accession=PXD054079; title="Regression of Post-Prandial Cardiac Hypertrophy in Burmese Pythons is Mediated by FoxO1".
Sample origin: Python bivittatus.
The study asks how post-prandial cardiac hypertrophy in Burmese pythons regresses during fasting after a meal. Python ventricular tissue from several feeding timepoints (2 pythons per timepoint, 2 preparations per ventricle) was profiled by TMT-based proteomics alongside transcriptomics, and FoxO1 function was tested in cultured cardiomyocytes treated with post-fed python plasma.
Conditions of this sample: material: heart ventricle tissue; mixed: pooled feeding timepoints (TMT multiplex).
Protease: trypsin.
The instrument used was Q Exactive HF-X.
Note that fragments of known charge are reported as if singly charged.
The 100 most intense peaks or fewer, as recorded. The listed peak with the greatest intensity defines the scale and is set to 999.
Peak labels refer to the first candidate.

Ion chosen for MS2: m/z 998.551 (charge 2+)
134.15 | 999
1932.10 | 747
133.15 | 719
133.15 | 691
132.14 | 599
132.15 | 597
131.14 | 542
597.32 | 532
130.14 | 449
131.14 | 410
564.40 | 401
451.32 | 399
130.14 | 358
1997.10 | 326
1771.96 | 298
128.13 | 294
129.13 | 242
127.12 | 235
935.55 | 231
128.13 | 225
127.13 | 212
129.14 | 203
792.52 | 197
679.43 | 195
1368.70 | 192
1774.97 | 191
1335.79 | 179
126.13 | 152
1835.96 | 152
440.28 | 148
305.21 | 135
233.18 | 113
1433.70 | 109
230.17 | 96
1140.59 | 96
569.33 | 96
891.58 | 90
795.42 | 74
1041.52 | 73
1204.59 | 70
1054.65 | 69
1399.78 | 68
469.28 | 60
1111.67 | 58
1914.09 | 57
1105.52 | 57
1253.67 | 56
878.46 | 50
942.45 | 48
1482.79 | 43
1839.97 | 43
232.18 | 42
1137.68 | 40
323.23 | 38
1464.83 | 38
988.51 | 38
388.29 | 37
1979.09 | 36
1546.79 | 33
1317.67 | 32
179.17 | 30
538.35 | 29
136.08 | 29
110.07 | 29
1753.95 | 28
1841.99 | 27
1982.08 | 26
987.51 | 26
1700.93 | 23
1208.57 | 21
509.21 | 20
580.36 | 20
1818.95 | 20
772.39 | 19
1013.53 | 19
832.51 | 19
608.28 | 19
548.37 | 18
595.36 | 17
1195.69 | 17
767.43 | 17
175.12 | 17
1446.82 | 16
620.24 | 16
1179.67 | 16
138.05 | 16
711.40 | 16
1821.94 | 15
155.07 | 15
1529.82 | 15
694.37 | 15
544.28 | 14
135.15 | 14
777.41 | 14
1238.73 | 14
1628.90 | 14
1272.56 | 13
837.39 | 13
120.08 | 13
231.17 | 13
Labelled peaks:
451.32,y1+
564.40,y2+
679.43,y3+
792.52,y4+
891.58,y5+
1054.65,y6+
1399.78,y9+
597.32,b2+
694.37,b3+
795.42,b4+
942.45,b5+
1105.52,b6+
1204.59,b7+
1317.67,b8+
1137.68,y7-CH4SO+
1238.73,y8-CH4SO+
1335.79,y9-CH4SO+
1464.83,y10-CH4SO+
777.41,b4-H2O+
878.46,b5-CH4SO+
1041.52,b6-CH4SO+
1140.59,b7-CH4SO+
1253.67,b8-CH4SO+
1368.70,b9-CH4SO+
440.28,a1+
569.33,a2+
767.43,a4+
509.21,PTM(+15.99)Y internal
608.28,PTM(+15.99)YV internal
136.08,immonium Y
305.21,intact tag
126.13,reporter ion
127.12,reporter ion
127.13,reporter ion
128.13,reporter ion
128.13,reporter ion
129.13,reporter ion
129.14,reporter ion
130.14,reporter ion
130.14,reporter ion
131.14,reporter ion
131.14,reporter ion
132.14,reporter ion
132.15,reporter ion
133.15,reporter ion
133.15,reporter ion
134.15,reporter ion
135.15,reporter ion
Best match: (+304.21)-YEPTM(+15.99)YVLDIK(+304.21) (0.99)
Theoretical neutral mass: 1995.0884 Da
Cleavages seen: 9 of 10
Organism: Python bivittatus
Residues the ladder does not order: Y1-E2